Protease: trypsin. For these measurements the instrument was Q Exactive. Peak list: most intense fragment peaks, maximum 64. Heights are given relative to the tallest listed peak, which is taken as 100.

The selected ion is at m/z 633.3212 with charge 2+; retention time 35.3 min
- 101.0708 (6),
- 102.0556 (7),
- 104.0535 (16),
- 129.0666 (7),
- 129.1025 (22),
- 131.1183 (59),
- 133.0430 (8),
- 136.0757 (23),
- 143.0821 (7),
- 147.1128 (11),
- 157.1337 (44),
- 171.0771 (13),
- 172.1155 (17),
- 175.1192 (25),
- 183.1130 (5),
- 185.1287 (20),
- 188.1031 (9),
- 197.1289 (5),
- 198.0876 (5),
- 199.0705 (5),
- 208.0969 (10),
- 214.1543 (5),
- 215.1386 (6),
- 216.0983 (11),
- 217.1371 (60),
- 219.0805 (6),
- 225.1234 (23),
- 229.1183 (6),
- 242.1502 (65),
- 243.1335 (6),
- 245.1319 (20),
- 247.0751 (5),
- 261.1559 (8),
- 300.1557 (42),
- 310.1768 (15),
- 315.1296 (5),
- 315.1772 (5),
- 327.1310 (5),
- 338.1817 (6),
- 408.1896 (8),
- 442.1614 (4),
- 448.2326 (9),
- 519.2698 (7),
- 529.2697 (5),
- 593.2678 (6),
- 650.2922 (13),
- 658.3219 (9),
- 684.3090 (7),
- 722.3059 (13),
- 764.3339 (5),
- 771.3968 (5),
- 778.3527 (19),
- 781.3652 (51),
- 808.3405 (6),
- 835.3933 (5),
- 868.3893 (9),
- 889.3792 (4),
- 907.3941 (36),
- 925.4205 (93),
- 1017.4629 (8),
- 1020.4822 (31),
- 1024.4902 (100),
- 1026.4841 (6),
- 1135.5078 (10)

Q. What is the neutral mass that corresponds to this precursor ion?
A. The expression (m/z − 1.00728) × 2 evaluates to 1264.628 Da.

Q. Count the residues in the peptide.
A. Residue count: 11.

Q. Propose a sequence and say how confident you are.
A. LQVGSPTNMYR
Est. probability: 0.99

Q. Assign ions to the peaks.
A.
- y1, 175.12
- y2, 338.18
- y5, 684.31
- y6, 781.37
- y7, 868.39
- y8, 925.42
- y9, 1024.49
- b2, 242.15
- y6-NH3, 764.33
- y10-NH3, 1135.51
- b2-NH3, 225.12
- a2, 214.15
- internal-TN-CO, 188.10
- internal-TN-H2O, 198.09
- internal-TN, 216.10
- immonium Q, 101.07
- immonium M, 104.05
- immonium Y, 136.08
Apparently also in the isolation window: MIIEQSDC(+57.02)IR, 2+, precursor 632.81. Ions: b2 245.13, y3 448.23, y5 650.29, y6 778.35, y7 907.39, y8 1020.48